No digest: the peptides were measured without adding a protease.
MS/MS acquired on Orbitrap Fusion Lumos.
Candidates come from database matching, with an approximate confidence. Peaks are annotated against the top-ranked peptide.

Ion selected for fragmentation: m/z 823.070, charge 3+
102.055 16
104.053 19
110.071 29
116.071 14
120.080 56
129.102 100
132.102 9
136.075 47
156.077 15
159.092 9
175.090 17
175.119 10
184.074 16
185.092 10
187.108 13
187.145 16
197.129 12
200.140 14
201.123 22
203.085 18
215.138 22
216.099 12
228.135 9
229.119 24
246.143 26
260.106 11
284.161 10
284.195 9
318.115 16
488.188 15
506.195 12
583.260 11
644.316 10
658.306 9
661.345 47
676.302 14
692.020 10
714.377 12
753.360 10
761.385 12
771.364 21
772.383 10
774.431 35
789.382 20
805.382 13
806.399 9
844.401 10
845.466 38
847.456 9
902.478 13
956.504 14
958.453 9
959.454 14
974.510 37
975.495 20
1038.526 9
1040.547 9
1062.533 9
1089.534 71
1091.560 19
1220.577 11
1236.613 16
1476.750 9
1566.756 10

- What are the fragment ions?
  - 132.102: y(1)+ +I
- 246.143: y(2)+ +N
- 661.345: y(5)+ +RMQ
- 774.431: y(6)+ +L
- 845.466: y(7)+ +A
- 974.510: y(8)+ +E
- 1089.534: y(9)+ +D
- 1236.613: y(10)+ +F
- 203.085: b(2)+ +MA
- 318.115: b(3)+ +D
- 506.195: b(5)+ +ST
- 676.302: b(7)+ +IG
- 789.382: b(8)+ +I
- 902.478: b(9)+ +I
- 228.135: y(2)-H2O+
- 229.119: y(2)-NH3+
- 644.316: y(5)-NH3+
- 956.504: y(8)-H2O+
- 488.188: b(5)-H2O+
- 771.364: b(8)-H2O+
- 175.090: a(2)+
- 761.385: a(8)+
- 187.145: TI-CO internal
- 197.129: TI-H2O internal
- 215.138: TI internal
- 216.099: TN internal
- 260.106: MQ internal
- 284.195: IGI internal
- 102.055: immonium E
- 104.053: immonium M
- 120.080: immonium F

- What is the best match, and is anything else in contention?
  1. MADSTIGIITNNFDEALRMQNI | 99%

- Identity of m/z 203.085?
  The ion b(2)+ accounts for m/z 203.085: the first 2 residues (MA), charge 1+.